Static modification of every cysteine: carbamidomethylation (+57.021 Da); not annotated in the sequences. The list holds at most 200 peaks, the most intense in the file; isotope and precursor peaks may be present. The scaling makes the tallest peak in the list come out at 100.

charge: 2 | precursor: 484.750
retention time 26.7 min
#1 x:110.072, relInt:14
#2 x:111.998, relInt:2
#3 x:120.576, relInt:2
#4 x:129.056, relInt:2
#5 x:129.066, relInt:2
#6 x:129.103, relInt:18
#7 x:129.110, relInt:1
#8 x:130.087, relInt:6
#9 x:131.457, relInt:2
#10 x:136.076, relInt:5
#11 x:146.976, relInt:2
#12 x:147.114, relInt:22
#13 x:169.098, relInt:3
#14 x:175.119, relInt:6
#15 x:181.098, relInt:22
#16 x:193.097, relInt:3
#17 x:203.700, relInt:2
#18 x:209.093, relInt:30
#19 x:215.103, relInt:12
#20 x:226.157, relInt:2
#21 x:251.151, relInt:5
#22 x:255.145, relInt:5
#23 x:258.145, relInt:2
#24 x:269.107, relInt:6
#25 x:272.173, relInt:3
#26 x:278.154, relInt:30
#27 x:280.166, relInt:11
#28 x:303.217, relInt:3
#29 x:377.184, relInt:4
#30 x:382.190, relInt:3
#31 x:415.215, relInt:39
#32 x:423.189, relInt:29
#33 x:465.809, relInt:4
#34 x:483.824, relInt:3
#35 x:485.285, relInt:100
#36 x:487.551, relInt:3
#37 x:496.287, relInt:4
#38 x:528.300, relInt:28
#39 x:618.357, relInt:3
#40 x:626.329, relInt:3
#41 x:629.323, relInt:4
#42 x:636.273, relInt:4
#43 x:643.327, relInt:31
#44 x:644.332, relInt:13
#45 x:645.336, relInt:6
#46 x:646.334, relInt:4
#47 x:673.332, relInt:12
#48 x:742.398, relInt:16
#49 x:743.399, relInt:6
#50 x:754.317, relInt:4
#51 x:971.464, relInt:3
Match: EPVDLHMK
Confidence in the match: 99%
Lower-ranked matches: -
Modifications: none | Molecular formula: C42H69N11O13S | Intensity explained: 60% | Source protein: Phosphatidate phosphatase LPIN3 (LPIN3, Q9BQK8) | Protein's organism: Homo sapiens | Measured neutral mass: 967.485 Da | Residues the ladder does not order: E1-P2
Peak assignments: 147.114 = y1 | 278.154 = y2 | 415.215 = y3 | 528.300 = y4 | 643.327 = y5 | 742.398 = y6 | 129.103 = y1-H2O | 130.087 = y1-NH3 | 209.093 = b2-H2O | 423.189 = b4-H2O | 673.332 = b6-H2O | 215.103 = int VD | 251.151 = int LH | 269.107 = int HM | 382.190 = int LHM | 110.072 = H immonium | 644.332 = y5 M+1 | 645.336 = y5 M+2 | 646.334 = y5 M+3 | 743.399 = y6 M+1

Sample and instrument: Species sampled: Homo sapiens. The fragments were produced by HCD.